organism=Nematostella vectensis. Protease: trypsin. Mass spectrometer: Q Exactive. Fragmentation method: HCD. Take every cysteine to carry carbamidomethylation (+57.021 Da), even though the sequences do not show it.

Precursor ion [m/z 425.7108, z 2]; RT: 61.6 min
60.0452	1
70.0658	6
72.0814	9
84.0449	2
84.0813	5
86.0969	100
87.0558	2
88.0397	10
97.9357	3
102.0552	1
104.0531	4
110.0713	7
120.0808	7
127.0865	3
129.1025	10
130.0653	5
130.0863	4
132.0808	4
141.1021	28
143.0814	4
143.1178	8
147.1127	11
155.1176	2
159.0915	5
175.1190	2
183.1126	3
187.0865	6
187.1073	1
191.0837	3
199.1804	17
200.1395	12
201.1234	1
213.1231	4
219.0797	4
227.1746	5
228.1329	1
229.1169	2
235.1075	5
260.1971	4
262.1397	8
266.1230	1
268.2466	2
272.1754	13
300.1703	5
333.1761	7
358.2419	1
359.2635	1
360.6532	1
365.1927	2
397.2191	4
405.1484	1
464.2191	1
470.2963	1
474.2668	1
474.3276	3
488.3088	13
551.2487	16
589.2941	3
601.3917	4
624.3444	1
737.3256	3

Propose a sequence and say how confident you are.
1. LWSMADK (confidence 0.99)

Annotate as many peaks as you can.
147.1127 (y1); 262.1397 (y2); 333.1761 (y3); 464.2191 (y4); 551.2487 (y5); 737.3256 (y6); 300.1703 (b2); 129.1025 (y1-H2O); 130.0863 (y1-NH3); 360.6532 (y6-NH3 2+); 272.1754 (a2); 191.0837 (internal SM-CO); 219.0797 (internal SM); 60.0452 (imm(S)); 84.0813 (imm(K-NH3)); 86.0969 (imm(L/I)); 88.0397 (imm(D)); 104.0531 (imm(M)); 159.0915 (imm(W))

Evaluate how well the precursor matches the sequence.
The mass error is +1.8 ppm, as the calculated m/z is 425.7100.